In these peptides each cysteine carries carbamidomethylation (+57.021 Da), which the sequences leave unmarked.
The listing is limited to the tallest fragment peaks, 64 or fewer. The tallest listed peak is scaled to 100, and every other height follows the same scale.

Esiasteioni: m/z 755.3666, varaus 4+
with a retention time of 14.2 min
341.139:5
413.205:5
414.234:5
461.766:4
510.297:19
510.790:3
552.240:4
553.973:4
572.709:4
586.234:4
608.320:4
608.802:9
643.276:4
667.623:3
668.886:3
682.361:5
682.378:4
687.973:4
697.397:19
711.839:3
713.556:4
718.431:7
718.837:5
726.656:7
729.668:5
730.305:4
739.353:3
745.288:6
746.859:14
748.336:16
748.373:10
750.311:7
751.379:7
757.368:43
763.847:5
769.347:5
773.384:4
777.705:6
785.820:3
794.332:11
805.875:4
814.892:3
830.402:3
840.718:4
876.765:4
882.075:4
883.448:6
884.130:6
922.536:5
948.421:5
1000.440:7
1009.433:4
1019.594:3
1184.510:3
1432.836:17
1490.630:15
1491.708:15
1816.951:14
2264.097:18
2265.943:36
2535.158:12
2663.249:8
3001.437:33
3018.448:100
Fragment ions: 461.77 y8++, 510.30 y9++, 697.40 y6, 750.31 b12++, 773.38 y20+++, 922.54 y8, 1000.44 b17++, 1019.59 y9, 1184.51 b10-H2O, 1432.84 y13, 1816.95 y16, 3018.45 precursor
ID: ENETLNKEEDCHSPTSKPPKPDQPLK (fairly confident)
PTMs: only the fixed ones | Precursor error: -0.9 ppm | Cleavages seen: 7 of 25 | Protein match: Eukaryotic translation initiation factor 4B (Eif4b, Q8BGD9) | Residues: 447-472 | Protein's organism: Mus musculus

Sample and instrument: Organism(s): Mus musculus. Proteins interacting with YBX1 were immunoprecipitated from total lysate of mouse bone marrow myeloma cells using a YBX1 antibody and identified by mass spectrometry. The proteins had been digested by trypsin. Instrument = Q Exactive HF; fragmentation = CID.